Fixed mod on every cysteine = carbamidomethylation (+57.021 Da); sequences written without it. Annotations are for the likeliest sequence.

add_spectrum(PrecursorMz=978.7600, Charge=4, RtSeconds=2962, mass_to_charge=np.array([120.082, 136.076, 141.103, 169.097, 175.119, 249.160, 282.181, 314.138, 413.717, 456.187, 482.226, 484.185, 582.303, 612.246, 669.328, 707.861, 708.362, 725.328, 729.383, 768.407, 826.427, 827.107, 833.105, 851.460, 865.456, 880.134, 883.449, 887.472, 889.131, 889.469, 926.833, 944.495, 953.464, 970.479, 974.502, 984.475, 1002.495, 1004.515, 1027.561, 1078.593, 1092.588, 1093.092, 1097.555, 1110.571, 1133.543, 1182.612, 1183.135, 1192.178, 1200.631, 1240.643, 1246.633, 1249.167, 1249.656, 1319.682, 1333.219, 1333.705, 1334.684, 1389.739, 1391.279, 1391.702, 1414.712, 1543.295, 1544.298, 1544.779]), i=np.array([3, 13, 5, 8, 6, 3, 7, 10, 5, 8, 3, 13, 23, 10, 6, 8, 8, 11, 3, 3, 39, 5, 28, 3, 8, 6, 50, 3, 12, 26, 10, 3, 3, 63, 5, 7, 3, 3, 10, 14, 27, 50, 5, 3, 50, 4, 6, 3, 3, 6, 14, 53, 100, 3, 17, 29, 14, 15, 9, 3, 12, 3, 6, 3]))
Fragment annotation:
175.119,y1
582.303,y4
826.427,y6
413.717,y6++
883.449,y7
970.479,y8
1133.543,y9
1246.633,y10
1414.712,y12
707.861,y12++
729.383,b7
1093.092,b20++
1192.178,b22++
1249.656,b23++
1333.705,b25++
889.469,b25+++
953.464,y8-NH3
1004.515,y18-NH3++
851.460,b15-H2O++
1027.561,b19-H2O++
1183.135,b22-H2O++
1240.643,b23-H2O++
974.502,precursor-NH3++++
141.103,internal-PA-CO
169.097,internal-PA
282.181,internal-PAL
314.138,internal-PTD
482.226,internal-PTDPA
120.082,imm F
136.076,imm Y
708.362,y12++ M+1
Sequence: AEKTEVAEPRNKLPRPAPSLPTDPALYSGPFPFYR, 90%
Elemental formula: C180H275N47O51 | Calculated monoisotopic mass: 3911.0370 Da | Precursor mass error: -6.7 ppm | Cleavages seen: 11 of 34 | From protein: Decapping and exoribonuclease protein (DXO, O77932) | Protein positions: 10-44 | Organism: Homo sapiens | Order not shown by the fragments: A1-A7, E8-L20, P21-T22, P24-A25, P30-F31, P32-Y34

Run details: The sample was taken from Homo sapiens. Precursors were fragmented using HCD.